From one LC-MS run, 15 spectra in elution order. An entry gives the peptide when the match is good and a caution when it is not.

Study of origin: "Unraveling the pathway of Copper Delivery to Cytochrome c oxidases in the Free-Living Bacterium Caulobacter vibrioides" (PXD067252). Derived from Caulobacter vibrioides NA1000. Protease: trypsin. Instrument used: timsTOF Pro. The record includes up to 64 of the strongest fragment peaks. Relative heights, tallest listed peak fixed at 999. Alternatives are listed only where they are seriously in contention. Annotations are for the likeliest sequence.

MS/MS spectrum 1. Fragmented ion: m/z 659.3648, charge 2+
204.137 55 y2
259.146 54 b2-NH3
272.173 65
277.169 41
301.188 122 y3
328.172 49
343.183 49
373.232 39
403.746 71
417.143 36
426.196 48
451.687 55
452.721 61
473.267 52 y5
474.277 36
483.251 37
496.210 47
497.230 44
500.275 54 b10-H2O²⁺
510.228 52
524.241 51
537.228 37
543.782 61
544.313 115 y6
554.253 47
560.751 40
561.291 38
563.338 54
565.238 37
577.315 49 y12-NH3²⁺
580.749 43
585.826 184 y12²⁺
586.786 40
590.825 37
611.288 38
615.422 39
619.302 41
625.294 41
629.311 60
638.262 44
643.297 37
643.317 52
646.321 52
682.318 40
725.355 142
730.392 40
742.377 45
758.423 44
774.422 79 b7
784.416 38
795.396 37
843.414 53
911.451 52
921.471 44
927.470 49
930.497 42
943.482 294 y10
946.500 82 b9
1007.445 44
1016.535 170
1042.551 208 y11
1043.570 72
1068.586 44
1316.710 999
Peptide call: FKVGENVATAPGK
Posterior probability: 0.99
Organism: Caulobacter vibrioides

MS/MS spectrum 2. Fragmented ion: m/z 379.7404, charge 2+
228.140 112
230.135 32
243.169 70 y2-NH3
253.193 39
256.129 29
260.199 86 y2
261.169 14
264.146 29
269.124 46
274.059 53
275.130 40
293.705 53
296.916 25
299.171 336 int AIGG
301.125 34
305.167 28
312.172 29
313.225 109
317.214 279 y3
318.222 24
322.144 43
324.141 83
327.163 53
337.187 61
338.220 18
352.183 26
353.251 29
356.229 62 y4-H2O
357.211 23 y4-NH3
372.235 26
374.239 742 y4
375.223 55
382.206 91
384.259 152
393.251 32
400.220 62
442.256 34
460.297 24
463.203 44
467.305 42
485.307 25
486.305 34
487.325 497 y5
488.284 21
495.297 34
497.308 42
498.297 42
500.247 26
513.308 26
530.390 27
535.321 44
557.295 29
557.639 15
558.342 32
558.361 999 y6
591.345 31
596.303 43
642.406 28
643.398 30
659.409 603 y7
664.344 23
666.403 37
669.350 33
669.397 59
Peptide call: VTAIGGLK
Posterior probability: 0.99
Organism: Caulobacter vibrioides

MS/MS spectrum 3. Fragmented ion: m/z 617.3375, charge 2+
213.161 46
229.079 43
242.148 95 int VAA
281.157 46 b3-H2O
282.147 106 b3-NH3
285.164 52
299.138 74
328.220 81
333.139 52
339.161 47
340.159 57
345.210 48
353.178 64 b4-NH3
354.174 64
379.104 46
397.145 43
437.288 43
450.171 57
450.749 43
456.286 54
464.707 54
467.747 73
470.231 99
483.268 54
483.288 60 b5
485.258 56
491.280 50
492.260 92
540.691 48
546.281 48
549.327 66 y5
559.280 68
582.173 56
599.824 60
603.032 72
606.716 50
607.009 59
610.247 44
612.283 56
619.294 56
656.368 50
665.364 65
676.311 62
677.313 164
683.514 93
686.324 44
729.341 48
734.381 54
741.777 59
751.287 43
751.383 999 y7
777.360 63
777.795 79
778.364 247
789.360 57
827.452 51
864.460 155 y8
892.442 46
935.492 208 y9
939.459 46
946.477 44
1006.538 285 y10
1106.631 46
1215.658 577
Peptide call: QVAAISDTSTLK
Posterior probability: 0.90
Organism: Caulobacter vibrioides

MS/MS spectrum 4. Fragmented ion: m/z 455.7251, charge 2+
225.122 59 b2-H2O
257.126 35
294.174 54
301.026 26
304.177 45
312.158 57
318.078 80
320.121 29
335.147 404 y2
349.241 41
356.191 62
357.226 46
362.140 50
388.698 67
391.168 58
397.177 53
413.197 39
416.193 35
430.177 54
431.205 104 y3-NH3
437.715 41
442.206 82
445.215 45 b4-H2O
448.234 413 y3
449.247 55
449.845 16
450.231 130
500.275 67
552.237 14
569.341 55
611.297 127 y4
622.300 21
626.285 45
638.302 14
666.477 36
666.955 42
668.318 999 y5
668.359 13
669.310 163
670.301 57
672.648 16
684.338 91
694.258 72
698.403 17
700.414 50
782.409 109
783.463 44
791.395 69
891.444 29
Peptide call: ELGYLC(cam)R
Posterior probability: 0.99
Organism: Caulobacter vibrioides

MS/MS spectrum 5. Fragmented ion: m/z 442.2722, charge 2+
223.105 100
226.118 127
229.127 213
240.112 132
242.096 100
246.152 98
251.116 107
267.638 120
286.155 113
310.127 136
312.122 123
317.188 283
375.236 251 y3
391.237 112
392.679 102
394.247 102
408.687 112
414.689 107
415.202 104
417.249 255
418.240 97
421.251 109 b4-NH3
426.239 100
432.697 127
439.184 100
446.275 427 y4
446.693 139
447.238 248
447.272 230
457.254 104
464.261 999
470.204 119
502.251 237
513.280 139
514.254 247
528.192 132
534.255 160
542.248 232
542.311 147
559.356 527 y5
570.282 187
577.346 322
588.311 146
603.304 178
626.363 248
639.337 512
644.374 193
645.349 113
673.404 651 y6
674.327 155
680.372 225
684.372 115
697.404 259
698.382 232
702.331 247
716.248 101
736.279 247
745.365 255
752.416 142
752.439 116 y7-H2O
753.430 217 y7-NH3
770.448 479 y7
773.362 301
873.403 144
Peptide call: LPNIAVTR
Posterior probability: 0.99
Organism: Caulobacter vibrioides

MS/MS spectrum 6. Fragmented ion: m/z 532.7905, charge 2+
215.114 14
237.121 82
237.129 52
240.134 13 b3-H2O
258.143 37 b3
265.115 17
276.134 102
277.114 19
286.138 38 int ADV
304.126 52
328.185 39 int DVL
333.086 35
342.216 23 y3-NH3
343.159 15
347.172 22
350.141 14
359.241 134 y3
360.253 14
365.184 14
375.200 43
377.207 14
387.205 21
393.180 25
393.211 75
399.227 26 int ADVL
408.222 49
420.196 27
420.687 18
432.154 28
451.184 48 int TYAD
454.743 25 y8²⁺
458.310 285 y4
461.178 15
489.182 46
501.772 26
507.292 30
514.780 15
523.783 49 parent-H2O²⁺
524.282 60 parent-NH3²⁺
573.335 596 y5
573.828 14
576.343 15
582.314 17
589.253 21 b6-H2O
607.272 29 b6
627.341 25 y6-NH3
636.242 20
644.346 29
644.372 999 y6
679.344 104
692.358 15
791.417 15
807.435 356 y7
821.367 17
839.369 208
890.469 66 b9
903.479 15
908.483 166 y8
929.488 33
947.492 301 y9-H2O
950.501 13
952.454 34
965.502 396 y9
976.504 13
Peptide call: VGTYADVLAR
Posterior probability: 0.99
Organism: Caulobacter vibrioides
Further peaks fit a co-eluting peptide: LIC(cam)GDVGFGK/2 at m/z 533.27, with b3 387.21, y4 408.22, y5 507.29, y7 679.34, y8 839.37, y9 952.45

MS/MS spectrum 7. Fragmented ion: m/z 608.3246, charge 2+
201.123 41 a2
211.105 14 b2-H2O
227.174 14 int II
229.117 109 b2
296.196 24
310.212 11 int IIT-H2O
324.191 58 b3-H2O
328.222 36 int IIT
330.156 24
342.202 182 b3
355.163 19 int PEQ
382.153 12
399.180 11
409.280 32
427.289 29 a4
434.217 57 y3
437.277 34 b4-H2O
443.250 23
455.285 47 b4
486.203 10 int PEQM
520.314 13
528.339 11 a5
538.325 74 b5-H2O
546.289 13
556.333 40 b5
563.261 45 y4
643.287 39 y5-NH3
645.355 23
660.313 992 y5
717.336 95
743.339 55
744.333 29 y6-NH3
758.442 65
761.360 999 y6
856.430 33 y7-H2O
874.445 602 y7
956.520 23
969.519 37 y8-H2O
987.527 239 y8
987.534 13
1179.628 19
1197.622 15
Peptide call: EVIITPEQMR
Posterior probability: 0.99
Organism: Caulobacter vibrioides

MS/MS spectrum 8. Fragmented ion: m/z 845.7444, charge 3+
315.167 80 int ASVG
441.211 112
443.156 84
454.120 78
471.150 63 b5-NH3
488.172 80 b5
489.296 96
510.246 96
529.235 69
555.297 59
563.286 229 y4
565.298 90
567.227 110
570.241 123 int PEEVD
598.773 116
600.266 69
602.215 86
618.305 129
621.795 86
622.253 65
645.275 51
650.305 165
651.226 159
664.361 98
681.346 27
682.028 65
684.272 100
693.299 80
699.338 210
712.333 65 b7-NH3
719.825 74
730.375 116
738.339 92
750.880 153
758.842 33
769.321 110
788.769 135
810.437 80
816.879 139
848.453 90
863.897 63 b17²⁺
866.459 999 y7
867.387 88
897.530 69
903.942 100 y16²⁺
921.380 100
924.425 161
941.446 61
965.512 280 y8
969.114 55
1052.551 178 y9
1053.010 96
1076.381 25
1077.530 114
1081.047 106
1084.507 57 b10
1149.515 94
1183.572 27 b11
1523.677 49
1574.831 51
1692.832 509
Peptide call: SGNDNLKPEEVDNASVGFVYQPR
Posterior probability: 0.90
Organism: Caulobacter vibrioides

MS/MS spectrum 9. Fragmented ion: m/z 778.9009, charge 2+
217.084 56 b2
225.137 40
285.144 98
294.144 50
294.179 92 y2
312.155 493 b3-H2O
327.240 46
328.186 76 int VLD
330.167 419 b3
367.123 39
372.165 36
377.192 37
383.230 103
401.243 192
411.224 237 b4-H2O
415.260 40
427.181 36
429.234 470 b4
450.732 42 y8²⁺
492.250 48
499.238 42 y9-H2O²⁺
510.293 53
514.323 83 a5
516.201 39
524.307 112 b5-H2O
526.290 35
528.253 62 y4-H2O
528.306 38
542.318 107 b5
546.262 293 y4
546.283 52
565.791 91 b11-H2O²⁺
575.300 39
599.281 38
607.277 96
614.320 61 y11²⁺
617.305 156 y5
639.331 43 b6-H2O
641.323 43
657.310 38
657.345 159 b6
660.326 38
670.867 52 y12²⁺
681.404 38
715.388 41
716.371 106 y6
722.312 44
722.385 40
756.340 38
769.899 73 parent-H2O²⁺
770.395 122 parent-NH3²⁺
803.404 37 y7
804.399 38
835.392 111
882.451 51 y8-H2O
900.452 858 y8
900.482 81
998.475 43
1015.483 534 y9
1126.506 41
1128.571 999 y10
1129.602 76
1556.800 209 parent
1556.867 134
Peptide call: ESLVLDPSVAHDFK
Posterior probability: 0.99
Organism: Caulobacter vibrioides

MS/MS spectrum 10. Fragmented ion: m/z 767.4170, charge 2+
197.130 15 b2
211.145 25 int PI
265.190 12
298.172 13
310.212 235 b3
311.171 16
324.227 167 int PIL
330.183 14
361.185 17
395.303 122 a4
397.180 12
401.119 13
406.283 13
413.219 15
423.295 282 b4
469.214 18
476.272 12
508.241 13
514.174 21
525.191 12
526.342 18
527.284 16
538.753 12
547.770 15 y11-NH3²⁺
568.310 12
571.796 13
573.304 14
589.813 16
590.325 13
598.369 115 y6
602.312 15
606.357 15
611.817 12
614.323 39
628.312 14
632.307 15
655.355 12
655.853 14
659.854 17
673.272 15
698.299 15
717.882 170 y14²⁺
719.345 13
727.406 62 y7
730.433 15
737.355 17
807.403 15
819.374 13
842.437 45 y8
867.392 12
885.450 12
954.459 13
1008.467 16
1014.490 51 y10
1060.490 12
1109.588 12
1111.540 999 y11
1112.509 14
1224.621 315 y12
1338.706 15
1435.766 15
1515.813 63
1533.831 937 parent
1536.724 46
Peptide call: VPILPGDDEPALAAR
Posterior probability: 0.99
Organism: Caulobacter vibrioides

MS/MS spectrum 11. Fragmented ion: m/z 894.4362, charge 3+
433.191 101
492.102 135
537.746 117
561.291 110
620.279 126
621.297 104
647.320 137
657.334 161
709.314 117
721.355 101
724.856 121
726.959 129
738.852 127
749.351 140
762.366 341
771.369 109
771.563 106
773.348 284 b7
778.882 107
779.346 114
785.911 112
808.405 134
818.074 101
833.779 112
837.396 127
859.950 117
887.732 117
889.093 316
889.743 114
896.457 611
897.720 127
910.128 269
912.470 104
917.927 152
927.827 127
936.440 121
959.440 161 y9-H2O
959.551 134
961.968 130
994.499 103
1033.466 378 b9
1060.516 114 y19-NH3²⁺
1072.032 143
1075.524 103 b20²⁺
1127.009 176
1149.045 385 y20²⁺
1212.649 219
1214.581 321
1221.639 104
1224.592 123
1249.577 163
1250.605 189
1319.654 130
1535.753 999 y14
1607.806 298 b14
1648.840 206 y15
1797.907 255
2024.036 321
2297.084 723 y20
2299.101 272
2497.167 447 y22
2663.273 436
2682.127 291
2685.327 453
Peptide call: LAAEC(cam)LDM(ox)LIPHVQPGVSSDELDR
Posterior probability: 0.90
Organism: Caulobacter vibrioides

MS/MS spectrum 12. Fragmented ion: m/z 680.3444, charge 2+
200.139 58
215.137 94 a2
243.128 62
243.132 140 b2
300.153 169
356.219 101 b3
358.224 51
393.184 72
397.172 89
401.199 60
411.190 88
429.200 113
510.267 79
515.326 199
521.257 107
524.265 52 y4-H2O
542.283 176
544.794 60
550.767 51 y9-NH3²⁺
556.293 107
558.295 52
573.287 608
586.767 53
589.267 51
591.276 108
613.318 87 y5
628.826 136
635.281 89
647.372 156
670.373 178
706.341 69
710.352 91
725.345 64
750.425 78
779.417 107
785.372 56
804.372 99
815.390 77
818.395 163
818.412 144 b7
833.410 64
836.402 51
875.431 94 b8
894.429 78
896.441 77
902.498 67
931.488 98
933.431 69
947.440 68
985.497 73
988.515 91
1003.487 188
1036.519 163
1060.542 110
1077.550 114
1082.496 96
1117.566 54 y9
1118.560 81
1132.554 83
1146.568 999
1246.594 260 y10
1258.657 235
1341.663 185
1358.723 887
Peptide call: IELMM(ox)LAGFYR
Posterior probability: 0.65
Close rivals: IELM(ox)MLAGFYR (0.25)
Localization is not certain.
Organism: Caulobacter vibrioides

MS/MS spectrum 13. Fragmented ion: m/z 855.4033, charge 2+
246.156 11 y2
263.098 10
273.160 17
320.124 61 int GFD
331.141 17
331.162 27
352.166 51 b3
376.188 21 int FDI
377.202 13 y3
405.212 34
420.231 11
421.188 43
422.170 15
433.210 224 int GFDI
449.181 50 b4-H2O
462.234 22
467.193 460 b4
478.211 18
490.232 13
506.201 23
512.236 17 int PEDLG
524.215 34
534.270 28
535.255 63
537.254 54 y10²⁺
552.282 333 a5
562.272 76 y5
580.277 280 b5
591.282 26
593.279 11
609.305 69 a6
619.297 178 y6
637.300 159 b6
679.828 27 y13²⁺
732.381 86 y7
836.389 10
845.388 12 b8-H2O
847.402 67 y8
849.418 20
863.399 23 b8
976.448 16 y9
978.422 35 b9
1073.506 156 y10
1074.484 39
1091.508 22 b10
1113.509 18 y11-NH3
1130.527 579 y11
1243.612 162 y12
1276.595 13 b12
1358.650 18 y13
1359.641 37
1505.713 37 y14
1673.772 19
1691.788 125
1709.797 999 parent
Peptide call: FGFDIGPEDLGQGMAR
Posterior probability: 0.99
Organism: Caulobacter vibrioides

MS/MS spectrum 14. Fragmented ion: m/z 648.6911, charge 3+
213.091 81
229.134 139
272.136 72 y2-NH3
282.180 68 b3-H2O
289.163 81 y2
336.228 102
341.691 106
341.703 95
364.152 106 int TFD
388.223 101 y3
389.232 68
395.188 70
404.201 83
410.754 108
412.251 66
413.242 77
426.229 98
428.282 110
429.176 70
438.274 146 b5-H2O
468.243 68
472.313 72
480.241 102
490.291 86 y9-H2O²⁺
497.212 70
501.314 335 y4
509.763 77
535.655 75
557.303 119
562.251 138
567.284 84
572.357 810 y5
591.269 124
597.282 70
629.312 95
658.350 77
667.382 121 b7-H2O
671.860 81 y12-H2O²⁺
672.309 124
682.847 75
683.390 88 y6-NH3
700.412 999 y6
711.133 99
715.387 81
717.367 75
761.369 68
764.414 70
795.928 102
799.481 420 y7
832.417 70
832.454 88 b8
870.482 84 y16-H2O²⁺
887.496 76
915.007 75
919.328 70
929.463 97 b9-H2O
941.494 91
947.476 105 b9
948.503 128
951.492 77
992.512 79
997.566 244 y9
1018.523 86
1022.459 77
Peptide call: VSLGVQTFDPTVQALVNR
Posterior probability: 0.90
Organism: Caulobacter vibrioides

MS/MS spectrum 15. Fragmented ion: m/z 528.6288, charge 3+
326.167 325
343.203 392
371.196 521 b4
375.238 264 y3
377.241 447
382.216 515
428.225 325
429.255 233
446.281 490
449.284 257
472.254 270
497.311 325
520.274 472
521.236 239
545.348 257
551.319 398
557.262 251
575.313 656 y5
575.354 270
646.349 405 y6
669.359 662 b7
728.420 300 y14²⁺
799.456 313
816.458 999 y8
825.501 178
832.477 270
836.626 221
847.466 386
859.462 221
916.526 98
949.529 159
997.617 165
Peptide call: AGIEAQVVGLAEAISR
Posterior probability: 0.90
Organism: Caulobacter vibrioides